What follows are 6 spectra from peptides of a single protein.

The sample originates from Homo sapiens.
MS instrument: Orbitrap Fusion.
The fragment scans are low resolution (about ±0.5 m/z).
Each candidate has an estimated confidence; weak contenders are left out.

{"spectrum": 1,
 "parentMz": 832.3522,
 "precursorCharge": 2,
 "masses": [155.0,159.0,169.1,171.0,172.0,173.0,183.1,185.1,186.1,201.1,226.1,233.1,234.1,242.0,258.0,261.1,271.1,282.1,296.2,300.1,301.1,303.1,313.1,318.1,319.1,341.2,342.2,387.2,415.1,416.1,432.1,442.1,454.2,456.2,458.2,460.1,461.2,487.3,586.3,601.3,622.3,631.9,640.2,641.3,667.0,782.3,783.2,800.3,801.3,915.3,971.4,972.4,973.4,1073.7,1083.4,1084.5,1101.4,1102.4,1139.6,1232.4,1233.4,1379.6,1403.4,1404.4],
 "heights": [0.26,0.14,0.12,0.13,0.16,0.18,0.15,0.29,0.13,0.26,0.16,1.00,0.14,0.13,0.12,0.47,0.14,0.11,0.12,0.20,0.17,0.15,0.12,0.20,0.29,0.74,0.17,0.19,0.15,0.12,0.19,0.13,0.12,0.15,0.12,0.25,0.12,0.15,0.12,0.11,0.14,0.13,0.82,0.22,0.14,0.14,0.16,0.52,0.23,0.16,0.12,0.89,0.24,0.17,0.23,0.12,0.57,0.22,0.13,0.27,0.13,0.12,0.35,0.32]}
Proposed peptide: LFGNMEGDC(+57.02)PSDWK(+8.01)
Match probability: 99%
Fragment assignments: a2 233.1 | y8 972.4 | y5 640.2 | y2 341.2 | y9 1101.4 | y6 800.3 | b2 261.1 | y12 1403.4 | y12 M+1 1404.4 | y10 1232.4 | y1 155.0 | y8 M+1 973.4 | y6 M+1 801.3 | y9-H2O 1083.4 | y5 M+1 641.3 | y9 M+1 1102.4 | b3 318.1 | b3-H2O 300.1 | b4 432.1 | y6-NH3 783.2 | y7 915.3 | b4-NH3 415.1 | y3 456.2 | W immonium 159.0 | y5-H2O 622.3 | y6-H2O 782.3 | y10 M+1 1233.4 | y7++ 458.2 | y9-H2O M+1 1084.5

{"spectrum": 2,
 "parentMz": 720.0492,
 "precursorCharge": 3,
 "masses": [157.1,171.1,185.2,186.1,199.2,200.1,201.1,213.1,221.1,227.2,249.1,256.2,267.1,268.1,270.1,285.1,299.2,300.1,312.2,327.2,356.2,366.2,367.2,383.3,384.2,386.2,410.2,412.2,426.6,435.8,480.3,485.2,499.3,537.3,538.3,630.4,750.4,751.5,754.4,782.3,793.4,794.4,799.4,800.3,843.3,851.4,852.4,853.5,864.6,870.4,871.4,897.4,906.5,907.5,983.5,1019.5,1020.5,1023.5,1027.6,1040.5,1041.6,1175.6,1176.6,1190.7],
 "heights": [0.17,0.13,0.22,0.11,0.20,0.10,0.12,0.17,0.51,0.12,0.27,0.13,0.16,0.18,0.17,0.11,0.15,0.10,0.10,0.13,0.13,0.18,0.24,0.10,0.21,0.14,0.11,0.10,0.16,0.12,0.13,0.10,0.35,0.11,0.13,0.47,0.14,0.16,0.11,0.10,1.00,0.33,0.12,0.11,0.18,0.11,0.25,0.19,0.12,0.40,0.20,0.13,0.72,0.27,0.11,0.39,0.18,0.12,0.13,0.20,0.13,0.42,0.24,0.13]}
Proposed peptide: VANAESLNAIGVLIYMDQTK(+8.01)
Match probability: 99%
Fragment assignments: y6 793.4 | y7 906.5 | y5 630.4 | y10 1175.6 | b9 870.4 | y8 1019.5 | y4 499.3 | y6 M+1 794.4 | y7 M+1 907.5 | b9-H2O 852.4 | y3-NH3 367.2 | y10 M+1 1176.6 | y3 384.2 | b11 1040.5 | b9 M+1 871.4 | y3-H2O 366.2 | b3-NH3 268.1 | y8 M+1 1020.5 | b3-H2O 267.1 | b11 M+1 1041.6 | y2 256.2 | b2 171.1 | b4 356.2 | b8 799.4 | b3 285.1 | b10 983.5 | b5 485.2 | b8-NH3 782.3

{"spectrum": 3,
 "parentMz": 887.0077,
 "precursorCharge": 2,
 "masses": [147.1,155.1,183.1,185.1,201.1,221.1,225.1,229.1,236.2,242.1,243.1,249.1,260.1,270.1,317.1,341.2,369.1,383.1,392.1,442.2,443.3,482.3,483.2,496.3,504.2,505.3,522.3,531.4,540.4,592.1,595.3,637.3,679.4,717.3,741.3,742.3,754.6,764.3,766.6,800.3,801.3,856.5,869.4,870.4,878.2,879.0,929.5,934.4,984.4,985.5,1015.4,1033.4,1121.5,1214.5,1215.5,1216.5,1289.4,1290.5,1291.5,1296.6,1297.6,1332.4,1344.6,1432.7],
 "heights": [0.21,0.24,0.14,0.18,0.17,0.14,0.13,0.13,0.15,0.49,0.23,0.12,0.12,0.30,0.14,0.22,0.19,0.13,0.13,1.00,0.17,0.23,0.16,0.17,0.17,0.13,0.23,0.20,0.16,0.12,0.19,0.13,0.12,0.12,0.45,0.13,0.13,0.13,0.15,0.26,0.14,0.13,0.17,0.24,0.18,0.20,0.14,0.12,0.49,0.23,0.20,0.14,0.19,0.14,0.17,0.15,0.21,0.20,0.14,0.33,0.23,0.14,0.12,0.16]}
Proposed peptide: IQVK(+8.01)DSAQNSVIIVDK(+8.01)
Match probability: 99%
Fragment assignments: b2 242.1 | y12 1296.6 | y2 270.1 | y1 155.1 | y12 M+1 1297.6 | y4 482.3 | b3 341.2 | y3 369.1 | y5 595.3 | precursor-H2O++ 878.2 | y13 1432.7 | b10++ 540.4 | y14++ 766.6 | b2-NH3 225.1 | b6 679.4

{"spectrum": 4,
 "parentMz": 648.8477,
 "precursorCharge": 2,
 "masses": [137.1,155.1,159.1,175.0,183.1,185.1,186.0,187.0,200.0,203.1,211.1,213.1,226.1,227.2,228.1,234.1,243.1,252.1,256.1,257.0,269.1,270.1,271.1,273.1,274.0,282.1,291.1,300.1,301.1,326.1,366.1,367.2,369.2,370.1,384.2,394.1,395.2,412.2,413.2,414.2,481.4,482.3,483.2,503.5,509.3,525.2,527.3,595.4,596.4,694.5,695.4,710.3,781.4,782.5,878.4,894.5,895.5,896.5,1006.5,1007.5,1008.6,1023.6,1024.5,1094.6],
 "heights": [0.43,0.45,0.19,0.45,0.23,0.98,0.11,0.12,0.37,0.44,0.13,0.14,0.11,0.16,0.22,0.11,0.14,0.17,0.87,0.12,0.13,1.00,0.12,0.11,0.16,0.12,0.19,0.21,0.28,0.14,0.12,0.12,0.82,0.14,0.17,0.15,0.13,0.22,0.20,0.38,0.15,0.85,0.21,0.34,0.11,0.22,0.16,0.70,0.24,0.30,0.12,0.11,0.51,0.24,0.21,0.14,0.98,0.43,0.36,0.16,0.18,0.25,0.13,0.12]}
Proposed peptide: DSAQNSVIIVDK(+8.01)
Match probability: 99%
Fragment assignments: y2 270.1 | b2-H2O 185.1 | y8 895.5 | b3-H2O 256.1 | y4 482.3 | y3 369.2 | y5 595.4 | y7 781.4 | a2 175.0 | y1 155.1 | b2 203.1 | y1-H2O 137.1 | y8 M+1 896.5 | y6 694.5 | y9 1023.6 | y7 M+1 782.5 | y5 M+1 596.4 | y4 M+1 483.2 | b4-H2O 384.2 | y2-H2O 252.1 | b3 274.0 | y3 M+1 370.1 | y9 M+1 1024.5 | y10 1094.6 | y6 M+1 695.4

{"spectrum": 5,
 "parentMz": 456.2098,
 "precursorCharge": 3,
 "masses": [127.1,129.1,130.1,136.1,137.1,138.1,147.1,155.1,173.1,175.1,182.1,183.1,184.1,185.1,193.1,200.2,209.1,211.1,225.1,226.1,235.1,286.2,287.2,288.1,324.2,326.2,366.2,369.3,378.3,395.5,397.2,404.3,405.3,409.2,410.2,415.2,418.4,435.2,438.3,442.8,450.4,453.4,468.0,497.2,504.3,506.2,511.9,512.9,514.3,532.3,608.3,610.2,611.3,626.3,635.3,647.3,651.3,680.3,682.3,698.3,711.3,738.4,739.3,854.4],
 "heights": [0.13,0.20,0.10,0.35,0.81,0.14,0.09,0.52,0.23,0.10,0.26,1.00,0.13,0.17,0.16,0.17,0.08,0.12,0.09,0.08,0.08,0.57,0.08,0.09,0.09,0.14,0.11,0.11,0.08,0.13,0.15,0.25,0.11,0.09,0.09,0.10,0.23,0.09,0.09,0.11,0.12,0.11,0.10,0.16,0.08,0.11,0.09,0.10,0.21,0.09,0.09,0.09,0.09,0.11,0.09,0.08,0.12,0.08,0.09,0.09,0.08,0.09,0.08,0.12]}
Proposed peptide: QVDGDNSHVEMK(+8.01)
Match probability: 99%
Fragment assignments: y1-H2O 137.1 | y2 286.2 | y1 155.1 | y4 514.3 | a2 200.2 | b5-H2O or y4-NH3 497.2 | y3-H2O 397.2 | y5 651.3 | precursor-H2O+++ 450.4 | b2-NH3 211.1 | y3 415.2 | y9++ 512.9 | y6 738.4

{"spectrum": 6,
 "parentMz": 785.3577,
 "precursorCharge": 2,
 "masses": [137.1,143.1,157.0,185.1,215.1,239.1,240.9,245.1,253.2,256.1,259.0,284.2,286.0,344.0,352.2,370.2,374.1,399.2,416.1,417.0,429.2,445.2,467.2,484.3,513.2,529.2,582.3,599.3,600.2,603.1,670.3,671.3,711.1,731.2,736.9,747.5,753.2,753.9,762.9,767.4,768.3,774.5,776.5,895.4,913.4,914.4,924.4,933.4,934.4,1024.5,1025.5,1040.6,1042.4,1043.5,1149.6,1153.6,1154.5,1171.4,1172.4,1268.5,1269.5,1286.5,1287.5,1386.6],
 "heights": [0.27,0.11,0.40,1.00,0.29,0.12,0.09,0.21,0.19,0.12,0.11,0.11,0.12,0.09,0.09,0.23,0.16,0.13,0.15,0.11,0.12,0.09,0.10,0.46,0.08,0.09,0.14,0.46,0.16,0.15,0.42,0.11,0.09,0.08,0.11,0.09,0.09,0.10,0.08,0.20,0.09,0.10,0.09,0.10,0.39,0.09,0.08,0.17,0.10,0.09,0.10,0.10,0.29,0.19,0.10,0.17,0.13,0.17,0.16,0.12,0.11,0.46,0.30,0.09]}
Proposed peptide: LAVDEEENADNNTK(+8.01)
Match probability: 99%
Fragment assignments: b2 185.1 | y4 484.3 | y5 599.3 | y11 1286.5 | y6 670.3 | a2 157.0 | y8 913.4 | y11 M+1 1287.5 | y9 1042.4 | y1-H2O 137.1 | y3 370.2 | y9 M+1 1043.5 | y10 1171.4 | y5 M+1 600.2 | b4 399.2 | y2 256.1 | y11-H2O 1268.5 | y2-NH3 239.1 | b3 284.2 | y6 M+1 671.3 | y8-H2O 895.4 | y4-NH3 467.2 | y9-NH3 1025.5 | y8 M+1 914.4 | precursor-H2O++ 776.5 | y3-H2O 352.2 | y9-H2O 1024.5

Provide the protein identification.
Transferrin receptor protein 1 (TFRC, P02786).

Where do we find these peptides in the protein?
QVDGDNSHVEMK (28-39), LAVDEEENADNNTK (40-53), IQVKDSAQNSVIIVDK (190-205), DSAQNSVIIVDK (194-205), VANAESLNAIGVLIYMDQTK (268-287), LFGNMEGDCPSDWK (345-358).

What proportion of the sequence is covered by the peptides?
The covered part amounts to 76 of 760 residues (10%).